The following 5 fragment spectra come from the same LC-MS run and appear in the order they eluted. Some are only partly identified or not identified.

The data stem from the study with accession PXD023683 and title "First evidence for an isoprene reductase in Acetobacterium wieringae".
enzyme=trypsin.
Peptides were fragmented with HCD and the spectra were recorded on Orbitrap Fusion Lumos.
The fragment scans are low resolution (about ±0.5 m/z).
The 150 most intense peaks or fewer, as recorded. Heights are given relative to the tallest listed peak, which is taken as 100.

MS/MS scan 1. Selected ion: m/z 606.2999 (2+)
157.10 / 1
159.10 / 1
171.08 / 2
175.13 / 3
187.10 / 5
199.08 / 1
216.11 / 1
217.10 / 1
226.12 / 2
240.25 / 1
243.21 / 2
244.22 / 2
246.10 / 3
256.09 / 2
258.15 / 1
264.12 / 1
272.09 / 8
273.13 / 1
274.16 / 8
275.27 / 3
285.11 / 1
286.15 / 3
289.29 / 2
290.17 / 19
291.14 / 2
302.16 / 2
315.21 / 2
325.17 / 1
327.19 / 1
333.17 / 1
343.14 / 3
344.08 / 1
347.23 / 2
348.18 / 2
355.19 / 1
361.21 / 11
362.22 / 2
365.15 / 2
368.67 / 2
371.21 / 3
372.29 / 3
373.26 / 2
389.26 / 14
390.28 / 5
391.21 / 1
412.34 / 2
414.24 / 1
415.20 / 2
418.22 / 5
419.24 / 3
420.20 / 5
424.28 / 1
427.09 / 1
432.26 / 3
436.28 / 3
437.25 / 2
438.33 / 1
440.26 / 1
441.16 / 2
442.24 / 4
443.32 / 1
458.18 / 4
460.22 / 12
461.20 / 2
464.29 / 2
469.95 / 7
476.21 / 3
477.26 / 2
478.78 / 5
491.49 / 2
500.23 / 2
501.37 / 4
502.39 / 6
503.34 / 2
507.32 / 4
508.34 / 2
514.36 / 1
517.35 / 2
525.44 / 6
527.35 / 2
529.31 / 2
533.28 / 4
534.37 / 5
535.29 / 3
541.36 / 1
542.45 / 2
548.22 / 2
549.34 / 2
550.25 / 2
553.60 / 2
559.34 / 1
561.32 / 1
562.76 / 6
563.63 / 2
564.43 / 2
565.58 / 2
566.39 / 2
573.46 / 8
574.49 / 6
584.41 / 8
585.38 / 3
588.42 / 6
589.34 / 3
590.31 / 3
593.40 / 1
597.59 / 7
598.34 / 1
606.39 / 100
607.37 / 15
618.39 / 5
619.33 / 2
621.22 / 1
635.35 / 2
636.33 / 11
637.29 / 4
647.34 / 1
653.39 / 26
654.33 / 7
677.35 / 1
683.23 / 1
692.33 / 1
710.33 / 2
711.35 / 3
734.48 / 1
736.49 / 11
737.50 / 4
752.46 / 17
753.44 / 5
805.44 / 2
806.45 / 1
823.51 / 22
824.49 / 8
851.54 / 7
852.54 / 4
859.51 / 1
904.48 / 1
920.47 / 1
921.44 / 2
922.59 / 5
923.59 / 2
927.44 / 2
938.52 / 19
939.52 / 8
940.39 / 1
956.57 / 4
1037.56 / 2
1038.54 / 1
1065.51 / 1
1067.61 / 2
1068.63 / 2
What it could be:
  SGESDYAINKK, 0.99
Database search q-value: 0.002
Ion assignments:
a3 246.10
b3-H2O 256.09
b3 274.16
y2 275.27
a4 333.17
b4-H2O 343.14
b4 361.21
b4 13C 362.22
y3-NH3 372.29
y3 389.26
y3 13C 390.28
b5-H2O 458.18
y8++ 469.95
b5 476.21
y4 502.39
y4 13C 503.34
y9++ 534.37
y5 573.46
precursor-H2O++ 597.59
b6-H2O 621.22
b7-H2O 692.33
b7 710.33
y6 736.49
y6 13C 737.50
b8-H2O 805.44
b8-H2O 13C 806.45
b8 823.51
b8 13C 824.49
y7 851.54
y7 13C 852.54
y8 938.52
y8 13C 939.52
b10 1065.51
y9 1067.61
y9 13C 1068.63

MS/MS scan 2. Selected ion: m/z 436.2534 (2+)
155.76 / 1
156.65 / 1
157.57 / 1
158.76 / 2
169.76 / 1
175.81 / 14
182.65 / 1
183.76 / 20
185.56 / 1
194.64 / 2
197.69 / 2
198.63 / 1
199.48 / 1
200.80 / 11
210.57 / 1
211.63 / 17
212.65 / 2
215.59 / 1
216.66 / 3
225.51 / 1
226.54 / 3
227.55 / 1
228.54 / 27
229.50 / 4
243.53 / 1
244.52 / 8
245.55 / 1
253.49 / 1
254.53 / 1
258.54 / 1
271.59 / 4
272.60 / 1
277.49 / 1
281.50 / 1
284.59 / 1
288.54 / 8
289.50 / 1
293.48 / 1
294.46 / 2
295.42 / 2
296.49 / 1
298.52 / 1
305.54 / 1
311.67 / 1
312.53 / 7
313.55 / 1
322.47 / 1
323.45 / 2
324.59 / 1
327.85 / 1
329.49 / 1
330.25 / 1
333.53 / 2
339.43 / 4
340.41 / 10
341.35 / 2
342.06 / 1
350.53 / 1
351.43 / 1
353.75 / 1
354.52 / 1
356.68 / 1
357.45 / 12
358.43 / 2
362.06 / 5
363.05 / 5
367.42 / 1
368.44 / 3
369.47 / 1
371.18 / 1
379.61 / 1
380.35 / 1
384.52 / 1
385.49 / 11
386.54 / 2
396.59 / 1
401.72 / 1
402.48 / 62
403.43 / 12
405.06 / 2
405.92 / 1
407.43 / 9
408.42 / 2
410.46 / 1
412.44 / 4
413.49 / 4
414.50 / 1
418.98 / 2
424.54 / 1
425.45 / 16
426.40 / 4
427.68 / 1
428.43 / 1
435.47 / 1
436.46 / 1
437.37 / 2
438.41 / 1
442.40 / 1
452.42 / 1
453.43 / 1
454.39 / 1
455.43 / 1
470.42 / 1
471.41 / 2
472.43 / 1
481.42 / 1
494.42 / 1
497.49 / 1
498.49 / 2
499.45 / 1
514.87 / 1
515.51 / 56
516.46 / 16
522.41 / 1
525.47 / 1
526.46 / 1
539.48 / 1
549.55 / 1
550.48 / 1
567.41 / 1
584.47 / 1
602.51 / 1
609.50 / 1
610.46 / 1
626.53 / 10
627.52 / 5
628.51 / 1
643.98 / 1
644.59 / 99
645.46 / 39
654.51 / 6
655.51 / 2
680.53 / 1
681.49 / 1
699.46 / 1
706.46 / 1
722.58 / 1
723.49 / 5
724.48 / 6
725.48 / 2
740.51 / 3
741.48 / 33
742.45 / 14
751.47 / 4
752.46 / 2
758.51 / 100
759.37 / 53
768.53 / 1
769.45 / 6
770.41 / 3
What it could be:
  LNEINLR, 0.80
Ion assignments:
b2 228.54
y2 288.54
b3-H2O 339.43
b3-NH3 340.41
b3 357.45
b3 13C 358.43
y3-NH3 385.49
y3-NH3 13C 386.54
y3 402.48
y3 13C 403.43
y4-NH3 498.49
y4-NH3 13C 499.45
y4 515.51
y4 13C 516.46
y5-H2O 626.53
y5 644.59
y5 13C 645.46
y6 758.51
y6 13C 759.37

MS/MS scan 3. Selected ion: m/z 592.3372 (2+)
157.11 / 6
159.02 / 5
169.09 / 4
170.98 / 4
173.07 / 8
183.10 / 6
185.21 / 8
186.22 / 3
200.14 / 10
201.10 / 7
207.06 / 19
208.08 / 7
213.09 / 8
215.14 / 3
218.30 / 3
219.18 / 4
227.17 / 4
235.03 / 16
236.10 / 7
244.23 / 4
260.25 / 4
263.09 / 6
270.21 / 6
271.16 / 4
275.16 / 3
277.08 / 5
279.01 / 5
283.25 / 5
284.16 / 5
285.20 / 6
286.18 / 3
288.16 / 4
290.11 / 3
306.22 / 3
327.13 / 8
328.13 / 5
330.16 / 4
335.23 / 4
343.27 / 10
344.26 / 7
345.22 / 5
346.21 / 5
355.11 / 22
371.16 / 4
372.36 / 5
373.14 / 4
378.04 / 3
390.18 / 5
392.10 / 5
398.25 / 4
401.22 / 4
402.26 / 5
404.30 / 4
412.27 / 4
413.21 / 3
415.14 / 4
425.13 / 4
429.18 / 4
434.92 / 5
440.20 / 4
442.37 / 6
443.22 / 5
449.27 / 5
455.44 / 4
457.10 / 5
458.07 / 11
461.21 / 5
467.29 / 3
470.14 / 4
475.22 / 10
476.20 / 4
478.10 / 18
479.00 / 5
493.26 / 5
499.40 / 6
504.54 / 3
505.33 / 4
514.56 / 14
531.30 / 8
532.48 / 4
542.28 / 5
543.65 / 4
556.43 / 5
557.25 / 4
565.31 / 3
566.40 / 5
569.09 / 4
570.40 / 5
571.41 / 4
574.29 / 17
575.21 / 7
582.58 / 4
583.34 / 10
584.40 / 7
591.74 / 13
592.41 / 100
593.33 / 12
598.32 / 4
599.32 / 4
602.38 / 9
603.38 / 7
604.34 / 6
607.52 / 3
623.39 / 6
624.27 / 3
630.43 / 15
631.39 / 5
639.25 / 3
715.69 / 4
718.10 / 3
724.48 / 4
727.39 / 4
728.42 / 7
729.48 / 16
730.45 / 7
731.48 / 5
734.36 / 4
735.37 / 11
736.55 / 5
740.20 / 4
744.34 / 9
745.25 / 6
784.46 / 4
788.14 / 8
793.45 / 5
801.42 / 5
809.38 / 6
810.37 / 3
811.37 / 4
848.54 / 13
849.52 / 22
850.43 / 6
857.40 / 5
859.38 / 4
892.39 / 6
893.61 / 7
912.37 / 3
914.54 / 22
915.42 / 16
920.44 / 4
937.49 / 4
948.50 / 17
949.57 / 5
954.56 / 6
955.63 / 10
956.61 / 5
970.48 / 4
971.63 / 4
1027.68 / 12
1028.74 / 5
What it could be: no reliable match

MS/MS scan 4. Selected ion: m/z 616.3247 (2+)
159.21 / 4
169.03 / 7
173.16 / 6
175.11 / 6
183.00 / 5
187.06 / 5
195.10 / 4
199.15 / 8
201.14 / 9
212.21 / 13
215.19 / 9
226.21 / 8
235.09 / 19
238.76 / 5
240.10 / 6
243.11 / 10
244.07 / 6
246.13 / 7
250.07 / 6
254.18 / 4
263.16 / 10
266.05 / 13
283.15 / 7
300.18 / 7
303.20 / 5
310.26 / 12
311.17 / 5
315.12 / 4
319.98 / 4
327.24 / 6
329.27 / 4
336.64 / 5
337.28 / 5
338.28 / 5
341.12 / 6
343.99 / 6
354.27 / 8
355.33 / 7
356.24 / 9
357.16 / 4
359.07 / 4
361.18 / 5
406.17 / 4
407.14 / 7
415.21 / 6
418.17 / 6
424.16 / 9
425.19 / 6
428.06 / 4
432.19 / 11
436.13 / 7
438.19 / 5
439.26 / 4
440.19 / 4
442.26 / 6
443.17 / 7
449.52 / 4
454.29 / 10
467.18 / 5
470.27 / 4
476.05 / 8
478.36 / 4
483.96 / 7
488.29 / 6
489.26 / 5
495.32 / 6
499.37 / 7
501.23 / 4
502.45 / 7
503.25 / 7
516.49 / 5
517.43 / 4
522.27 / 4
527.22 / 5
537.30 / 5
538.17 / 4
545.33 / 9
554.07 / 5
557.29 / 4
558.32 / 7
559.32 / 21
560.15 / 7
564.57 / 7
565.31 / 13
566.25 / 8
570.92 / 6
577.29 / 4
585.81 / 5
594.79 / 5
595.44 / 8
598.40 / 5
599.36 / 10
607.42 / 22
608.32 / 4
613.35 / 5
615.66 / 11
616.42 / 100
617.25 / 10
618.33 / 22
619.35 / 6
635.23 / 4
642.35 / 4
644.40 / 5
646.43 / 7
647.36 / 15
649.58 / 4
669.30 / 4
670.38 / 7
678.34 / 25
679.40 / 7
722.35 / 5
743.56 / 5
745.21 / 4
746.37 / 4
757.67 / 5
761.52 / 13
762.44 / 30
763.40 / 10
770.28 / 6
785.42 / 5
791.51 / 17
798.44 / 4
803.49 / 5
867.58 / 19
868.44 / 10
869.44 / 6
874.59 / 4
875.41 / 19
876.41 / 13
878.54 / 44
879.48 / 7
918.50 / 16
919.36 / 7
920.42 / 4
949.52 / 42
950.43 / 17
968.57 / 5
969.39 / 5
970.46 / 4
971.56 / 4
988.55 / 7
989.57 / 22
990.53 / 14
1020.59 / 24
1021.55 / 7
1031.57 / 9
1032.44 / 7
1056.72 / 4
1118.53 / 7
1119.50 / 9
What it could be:
  NPAASLLEFNR, 0.99
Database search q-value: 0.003
Ion assignments:
y1 175.11
b2-NH3 195.10
b2 212.21
b3 283.15
b4-NH3 337.28
b4 354.27
b6-NH3 537.30
y10++ 559.32
y4 565.31
precursor-H2O++ 607.42
y5 678.34
y5 13C 679.40
y6 791.51
y7 878.54
y7 13C 879.48
y8 949.52
y8 13C 950.43
y9 1020.59
y9 13C 1021.55

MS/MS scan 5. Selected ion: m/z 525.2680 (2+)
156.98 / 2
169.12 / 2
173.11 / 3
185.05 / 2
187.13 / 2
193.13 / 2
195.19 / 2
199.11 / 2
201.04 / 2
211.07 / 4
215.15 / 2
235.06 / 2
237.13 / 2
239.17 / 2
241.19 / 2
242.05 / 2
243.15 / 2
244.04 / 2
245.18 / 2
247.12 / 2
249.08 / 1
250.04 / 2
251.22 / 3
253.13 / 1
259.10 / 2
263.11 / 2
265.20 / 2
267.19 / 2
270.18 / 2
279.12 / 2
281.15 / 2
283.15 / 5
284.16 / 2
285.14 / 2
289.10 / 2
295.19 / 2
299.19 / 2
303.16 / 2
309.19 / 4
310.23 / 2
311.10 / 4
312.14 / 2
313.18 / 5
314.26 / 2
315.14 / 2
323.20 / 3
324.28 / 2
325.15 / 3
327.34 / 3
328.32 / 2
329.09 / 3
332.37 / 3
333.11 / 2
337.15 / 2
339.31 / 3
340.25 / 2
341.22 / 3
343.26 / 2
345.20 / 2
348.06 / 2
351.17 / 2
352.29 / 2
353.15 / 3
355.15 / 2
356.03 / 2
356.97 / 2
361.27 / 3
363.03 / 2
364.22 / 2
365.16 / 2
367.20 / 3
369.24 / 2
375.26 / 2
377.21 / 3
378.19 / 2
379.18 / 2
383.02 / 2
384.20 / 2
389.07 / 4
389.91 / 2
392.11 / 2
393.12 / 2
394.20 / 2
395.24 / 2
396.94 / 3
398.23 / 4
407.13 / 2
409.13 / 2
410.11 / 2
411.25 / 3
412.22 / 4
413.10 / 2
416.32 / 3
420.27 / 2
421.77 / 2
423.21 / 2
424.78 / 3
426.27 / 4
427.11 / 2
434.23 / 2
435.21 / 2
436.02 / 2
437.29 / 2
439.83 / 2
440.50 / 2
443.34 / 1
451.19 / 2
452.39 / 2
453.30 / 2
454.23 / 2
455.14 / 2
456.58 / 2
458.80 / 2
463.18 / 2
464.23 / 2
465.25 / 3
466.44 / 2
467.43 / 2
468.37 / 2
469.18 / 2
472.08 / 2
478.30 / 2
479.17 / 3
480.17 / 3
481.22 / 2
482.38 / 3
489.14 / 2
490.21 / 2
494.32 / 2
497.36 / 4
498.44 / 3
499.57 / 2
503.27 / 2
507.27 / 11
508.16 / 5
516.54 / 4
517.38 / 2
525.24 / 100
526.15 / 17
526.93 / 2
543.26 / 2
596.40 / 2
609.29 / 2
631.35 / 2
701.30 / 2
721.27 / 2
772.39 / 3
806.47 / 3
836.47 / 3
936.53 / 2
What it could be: unidentified